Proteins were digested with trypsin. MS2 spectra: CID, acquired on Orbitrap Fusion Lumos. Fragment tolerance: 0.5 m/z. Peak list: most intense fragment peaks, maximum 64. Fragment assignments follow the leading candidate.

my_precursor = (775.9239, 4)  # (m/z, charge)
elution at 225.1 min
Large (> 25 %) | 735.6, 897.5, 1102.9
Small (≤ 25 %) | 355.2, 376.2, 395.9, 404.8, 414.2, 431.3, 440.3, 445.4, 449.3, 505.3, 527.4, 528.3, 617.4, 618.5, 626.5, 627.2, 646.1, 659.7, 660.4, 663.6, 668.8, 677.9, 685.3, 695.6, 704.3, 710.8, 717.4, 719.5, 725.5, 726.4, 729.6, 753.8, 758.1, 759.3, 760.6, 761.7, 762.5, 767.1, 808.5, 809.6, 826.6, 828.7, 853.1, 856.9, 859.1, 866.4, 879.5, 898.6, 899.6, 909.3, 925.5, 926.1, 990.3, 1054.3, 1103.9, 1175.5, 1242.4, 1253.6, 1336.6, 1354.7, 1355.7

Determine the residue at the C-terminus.
Lysine, K.

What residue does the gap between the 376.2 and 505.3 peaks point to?
The step is 129.1; glutamate (E) has residue mass 129.0 and matches it.

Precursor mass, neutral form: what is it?
Take the m/z, subtract 1.00728, multiply what remains by 4, and you get 3099.666 Da.

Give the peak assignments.
376.2 y1; 505.3 y2; 925.5 y13²⁺; 990.3 y14²⁺; 1054.3 y15²⁺; 1102.9 y16²⁺; 735.6 y16³⁺; 759.3 y17³⁺; 414.2 b2; 527.4 b3; 725.5 b5; 826.6 b6; 897.5 b7; 808.5 b6-H2O; 879.5 b7-H2O; 528.3 b3 iso1; 898.6 b7 iso1

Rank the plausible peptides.
1. [TMT6plex]-ALIPTTAPQEPETYEDIIRDIEK[TMT6plex] [0.99]